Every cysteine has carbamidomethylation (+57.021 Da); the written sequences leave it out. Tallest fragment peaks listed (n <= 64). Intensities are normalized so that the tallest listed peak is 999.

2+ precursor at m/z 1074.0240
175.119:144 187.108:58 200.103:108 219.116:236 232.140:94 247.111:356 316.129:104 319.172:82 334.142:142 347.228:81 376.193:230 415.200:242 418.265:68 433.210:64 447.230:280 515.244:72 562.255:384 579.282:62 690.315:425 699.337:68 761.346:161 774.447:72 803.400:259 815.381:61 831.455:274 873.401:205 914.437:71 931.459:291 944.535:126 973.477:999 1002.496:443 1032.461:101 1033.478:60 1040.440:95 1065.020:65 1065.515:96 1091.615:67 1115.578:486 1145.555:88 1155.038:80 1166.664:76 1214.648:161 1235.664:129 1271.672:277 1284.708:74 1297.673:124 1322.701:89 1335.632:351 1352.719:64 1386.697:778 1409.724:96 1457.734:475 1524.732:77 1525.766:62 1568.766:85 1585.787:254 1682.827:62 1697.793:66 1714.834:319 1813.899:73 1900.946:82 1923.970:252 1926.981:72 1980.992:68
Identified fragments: 175.12 y1 | 232.14 y2 | 319.17 y3 | 376.19 y4 | 447.23 y5 | 803.40 y8 | 931.46 y9 | 1002.50 y10 | 1115.58 y11 | 1214.65 y12 | 1271.67 y13 | 1386.70 y14 | 1714.83 y17 | 1813.90 y18 | 1900.95 y19 | 247.11 b2 | 334.14 b3 | 433.21 b4 | 562.26 b5 | 690.32 b6 | 761.35 b7 | 1032.46 b10 | 1145.56 b11 | 1457.73 b14 | 1585.79 b15 | 914.44 y9-NH3 | 1697.79 y17-NH3 | 316.13 b3-H2O | 415.20 b4-H2O | 1568.77 b15-NH3 | 219.12 a2 | 1065.02 p-H2O++ | 1065.52 p-NH3++ | 187.11 internal VS | 200.10 internal QA
Peptide candidates:
- M[Oxidation]VSVEQAN[Deamidated]GVLAQIQDAGSGR [confident]
Elemental formula: C87H147N27O34S
Error: +0.5 ppm
Bond coverage: 19 of 20
Measured neutral mass: 2146.033 Da
Order taken from the database: M1-V2

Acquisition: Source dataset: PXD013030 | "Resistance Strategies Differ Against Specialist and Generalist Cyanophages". The proteins had been digested by trypsin. Peptides were fragmented with HCD and the spectra were recorded on Q Exactive.